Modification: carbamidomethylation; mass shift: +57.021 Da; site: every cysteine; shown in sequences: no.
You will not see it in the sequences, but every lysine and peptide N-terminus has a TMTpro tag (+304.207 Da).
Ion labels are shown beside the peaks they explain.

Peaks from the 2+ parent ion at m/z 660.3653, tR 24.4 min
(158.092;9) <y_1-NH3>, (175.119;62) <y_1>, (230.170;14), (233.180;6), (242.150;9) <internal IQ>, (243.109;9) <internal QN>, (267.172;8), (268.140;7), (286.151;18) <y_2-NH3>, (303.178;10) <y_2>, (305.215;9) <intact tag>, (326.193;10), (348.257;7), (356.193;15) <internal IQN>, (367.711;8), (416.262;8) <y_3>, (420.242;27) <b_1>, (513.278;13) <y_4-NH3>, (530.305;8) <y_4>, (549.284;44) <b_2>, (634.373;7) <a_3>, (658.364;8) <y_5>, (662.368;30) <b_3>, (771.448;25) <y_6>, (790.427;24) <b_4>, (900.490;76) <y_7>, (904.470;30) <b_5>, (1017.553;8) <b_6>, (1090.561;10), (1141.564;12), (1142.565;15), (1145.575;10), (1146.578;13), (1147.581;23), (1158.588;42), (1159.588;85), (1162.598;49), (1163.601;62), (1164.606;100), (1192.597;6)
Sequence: DEIQNIQR
How sure: secure
Modifications: only the fixed ones
Molecular formula: C49[13C]7H95N15[15N]2O19
Monoisotopic mass: 1318.7166 Da
Matched intensity: 48%
Bonds covered: 7 of 7
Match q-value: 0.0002
Precursor neutral mass: 1318.716 Da
Order not shown by the fragments: none

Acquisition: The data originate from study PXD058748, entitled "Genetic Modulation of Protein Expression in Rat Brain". The sample was taken from Rattus norvegicus. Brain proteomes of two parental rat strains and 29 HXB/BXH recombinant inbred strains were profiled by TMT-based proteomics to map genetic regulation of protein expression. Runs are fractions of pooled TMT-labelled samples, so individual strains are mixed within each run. Sample details: material: whole brain. Digestion protease: trypsin. Precursors were fragmented using HCD; instrument: Orbitrap Fusion.